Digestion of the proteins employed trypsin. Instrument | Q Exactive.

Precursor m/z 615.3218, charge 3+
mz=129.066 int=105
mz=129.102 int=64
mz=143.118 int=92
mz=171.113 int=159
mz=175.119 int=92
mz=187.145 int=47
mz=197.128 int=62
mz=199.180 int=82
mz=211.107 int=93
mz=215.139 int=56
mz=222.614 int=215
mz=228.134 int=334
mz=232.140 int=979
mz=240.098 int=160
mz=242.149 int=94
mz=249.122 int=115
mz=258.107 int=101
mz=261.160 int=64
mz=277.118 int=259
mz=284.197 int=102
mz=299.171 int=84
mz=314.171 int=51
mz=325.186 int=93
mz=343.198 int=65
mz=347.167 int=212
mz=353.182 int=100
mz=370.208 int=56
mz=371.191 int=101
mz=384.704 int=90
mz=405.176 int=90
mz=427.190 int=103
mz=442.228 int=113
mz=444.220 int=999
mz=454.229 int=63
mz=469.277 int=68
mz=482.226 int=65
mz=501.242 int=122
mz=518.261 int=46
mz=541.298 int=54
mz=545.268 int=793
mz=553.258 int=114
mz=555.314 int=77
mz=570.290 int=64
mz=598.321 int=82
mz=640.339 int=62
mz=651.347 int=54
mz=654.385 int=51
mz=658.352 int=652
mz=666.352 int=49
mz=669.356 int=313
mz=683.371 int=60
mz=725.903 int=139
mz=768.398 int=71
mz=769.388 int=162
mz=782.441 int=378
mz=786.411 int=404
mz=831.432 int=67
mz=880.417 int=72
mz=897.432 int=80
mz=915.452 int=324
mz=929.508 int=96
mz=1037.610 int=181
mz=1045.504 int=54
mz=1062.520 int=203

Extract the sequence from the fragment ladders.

Precursor m/z 615.3218, charge 3+, neutral mass 1842.944 Da.

Here is the y series, read from the C-terminus and starting from water plus a proton (19.018):
y1 175.119: +156.101 = R
y2 232.140: +57.021 = G
y3 347.167: +115.027 = D
y4 444.220: +97.053 = P
y5 545.268: +101.048 = T
y6 658.352: +113.084 = L/I
y7 786.411: +128.059 = Q
y8 915.452: +129.041 = E
y9 1062.520: +147.068 = F
End of the y ladder to MH+: 781.43 = residues not identified by this step

The b series is read from the N-terminus and starts from a proton (1.007):
b2 228.134: +227.127 = a gap that fits A + R, or L/I + N, or Q + V (order open)
b3 299.171: +71.037 = A
b5 469.277: +170.106 = a gap that fits A + V, or G + L/I (order open)
b6 598.321: +129.044 = E
b7 669.356: +71.035 = A
b8 782.441: +113.085 = L/I
b9 929.508: +147.067 = F

These steps get as far as <227.127>A<170.106>EALFEQLTPDGR, leaving the gaps open. Leu and Ile weigh the same, so both are written L.

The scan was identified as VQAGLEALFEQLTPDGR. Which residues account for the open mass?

- VQ: calculated 227.127, observed 227.127
- GL: calculated 170.106, observed 170.106
Its calculated mass is 1842.948 Da, and the precursor gives 1842.944.

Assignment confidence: 99%
Marked peaks: 175.119 (y1), 232.140 (y2), 347.167 (y3), 444.220 (y4), 222.614 (y4^2+), 545.268 (y5), 658.352 (y6), 786.411 (y7), 915.452 (y8), 1062.520 (y9), 228.134 (b2), 299.171 (b3), 469.277 (b5), 598.321 (b6), 669.356 (b7), 782.441 (b8), 929.508 (b9), 427.190 (y4-NH3), 640.339 (y6-H2O), 768.398 (y7-H2O), 769.388 (y7-NH3), 384.704 (y7-H2O^2+), 1045.504 (y9-NH3), 211.107 (b2-NH3), 651.347 (b7-H2O), 129.066 (AG internal), 143.118 (GL-CO internal), 171.113 (GL internal), 187.145 (LT-CO internal), 197.128 (LT-H2O internal), 215.139 (LT internal), 240.098 (EQ-H2O internal), 242.149 (QL internal), 249.122 (FE-CO internal), 258.107 (EQ internal), 261.160 (LF internal), 277.118 (FE internal), 314.171 (LEA internal), 325.186 (QLT-H2O internal), 343.198 (QLT internal), 353.182 (EQL-H2O internal), 370.208 (QAGL internal), 371.191 (EQL internal), 405.176 (FEQ internal), 518.261 (LFEQ internal)